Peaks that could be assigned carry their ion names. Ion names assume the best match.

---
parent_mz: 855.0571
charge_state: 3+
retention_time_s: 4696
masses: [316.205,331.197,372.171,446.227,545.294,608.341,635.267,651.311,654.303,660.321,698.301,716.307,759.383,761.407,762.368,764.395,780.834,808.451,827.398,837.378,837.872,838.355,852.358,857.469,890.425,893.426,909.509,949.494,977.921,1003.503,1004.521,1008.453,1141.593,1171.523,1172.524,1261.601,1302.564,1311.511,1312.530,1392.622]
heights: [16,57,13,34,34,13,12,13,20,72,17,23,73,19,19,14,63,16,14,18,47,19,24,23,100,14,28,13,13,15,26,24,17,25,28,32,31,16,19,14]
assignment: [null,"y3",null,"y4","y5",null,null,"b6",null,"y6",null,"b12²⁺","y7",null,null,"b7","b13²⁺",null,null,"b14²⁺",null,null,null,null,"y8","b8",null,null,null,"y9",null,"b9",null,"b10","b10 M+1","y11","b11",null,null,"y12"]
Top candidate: LHGDIDLEDYMEELMVDVDPSK
Confidence in the match: firm
Mods: none; Monoisotopic mass: 2562.1506 Da; Precursor error: -0.4 ppm; Explained intensity: 63%; Cleavages seen: 14 of 21; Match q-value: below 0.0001; Stretches of unproven order: L1-D6, P20-K22

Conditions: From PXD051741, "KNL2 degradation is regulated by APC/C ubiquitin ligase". The biological source of the sample is Arabidopsis thaliana. Experimental condition: extract: IgG bead affinity purification, in-gel tryptic digest. Enzyme: trypsin. What were the spectra measured on? maXis.